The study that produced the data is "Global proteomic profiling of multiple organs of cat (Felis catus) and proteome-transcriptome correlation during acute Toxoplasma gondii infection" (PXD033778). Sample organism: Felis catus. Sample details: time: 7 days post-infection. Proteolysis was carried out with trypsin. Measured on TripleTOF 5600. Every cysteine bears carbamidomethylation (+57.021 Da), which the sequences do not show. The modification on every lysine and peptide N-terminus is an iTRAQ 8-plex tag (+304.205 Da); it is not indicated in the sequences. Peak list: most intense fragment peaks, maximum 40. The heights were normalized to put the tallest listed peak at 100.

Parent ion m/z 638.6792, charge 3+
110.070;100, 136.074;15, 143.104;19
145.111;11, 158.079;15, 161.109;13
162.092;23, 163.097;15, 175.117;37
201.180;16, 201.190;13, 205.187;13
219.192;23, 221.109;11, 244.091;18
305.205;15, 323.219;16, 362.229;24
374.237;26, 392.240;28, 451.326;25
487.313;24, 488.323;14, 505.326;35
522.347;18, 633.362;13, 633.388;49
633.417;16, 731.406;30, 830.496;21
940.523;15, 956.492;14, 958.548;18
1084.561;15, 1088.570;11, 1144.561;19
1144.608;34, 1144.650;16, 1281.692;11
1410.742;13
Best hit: SLQHGEQVNEILSR
Match confidence: 99%
Runners-up: none in contention
Formula: C74[13C]7H136N25[15N]O27
Precursor mass error: -6.0 ppm
Intensity explained: 50%
Bond coverage: 9 of 13
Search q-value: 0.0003
Source protein: J domain-containing protein (DNAJC13, A0ABI8A840)
Protein positions: 2175-2188
Organism: Felis catus
Precursor neutral mass: 1913.016 Da
Residues whose order the peaks leave open: G5-E6, N9-E10, I11-S13
Peak assignments: 110.070 (H immonium) | 633.388 (b3) | 175.117 (y1) | 505.326 (b2) | 1144.608 (y10) | 731.406 (y6) | 392.240 (b1) | 487.313 (b2-H2O) | 244.091 (internal NE) | 958.548 (y8) | 1084.561 (b7) | 940.523 (y8-H2O) | 488.323 (y4) | 956.492 (b6)